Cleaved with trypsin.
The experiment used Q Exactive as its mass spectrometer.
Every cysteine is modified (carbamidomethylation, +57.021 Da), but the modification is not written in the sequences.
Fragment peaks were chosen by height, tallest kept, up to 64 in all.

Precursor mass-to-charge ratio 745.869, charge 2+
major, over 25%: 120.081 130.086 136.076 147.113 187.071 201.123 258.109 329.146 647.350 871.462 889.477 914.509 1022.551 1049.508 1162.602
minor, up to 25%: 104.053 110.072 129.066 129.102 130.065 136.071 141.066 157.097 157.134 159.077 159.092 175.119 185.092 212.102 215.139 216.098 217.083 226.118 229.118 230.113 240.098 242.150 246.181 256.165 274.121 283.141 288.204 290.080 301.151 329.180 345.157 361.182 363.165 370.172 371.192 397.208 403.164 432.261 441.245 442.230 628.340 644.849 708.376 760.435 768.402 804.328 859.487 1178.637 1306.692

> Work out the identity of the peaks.
| m/z | ion |
|---|---|
| 147.113 | y_1 |
| 246.181 | y_2 |
| 432.261 | y_3 |
| 647.350 | y_5 |
| 760.435 | y_6 |
| 889.477 | y_7 |
| 1049.508 | y_8 |
| 1162.602 | y_9 |
| 187.071 | b_2 |
| 258.109 | b_3 |
| 329.146 | b_4 |
| 442.230 | b_5 |
| 129.102 | y_1-H2O |
| 130.086 | y_1-NH3 |
| 871.462 | y_7-H2O |
| 240.098 | b_3-H2O |
| 159.077 | a_2 |
| 230.113 | a_3 |
| 301.151 | a_4 |
| 201.123 | internal-LS |
| 216.098 | internal-SQ |
| 256.165 | internal-AAL |
| 274.121 | internal-LC |
| 290.080 | internal-CE |
| 329.180 | internal-LSQ |
| 345.157 | internal-ALC |
| 371.192 | internal-DAAL |
| 403.164 | internal-LCE |
| 159.092 | imm(W) |

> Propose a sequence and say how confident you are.
1. ADAALCELSQWVK	99%

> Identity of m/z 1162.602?
m/z 1162.602 is assigned as y_9, that is, the last 9 residues (LCELSQWVK), charge 1+.

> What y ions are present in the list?
y1, y2, y3, y5, y6, y7, y8 and y9.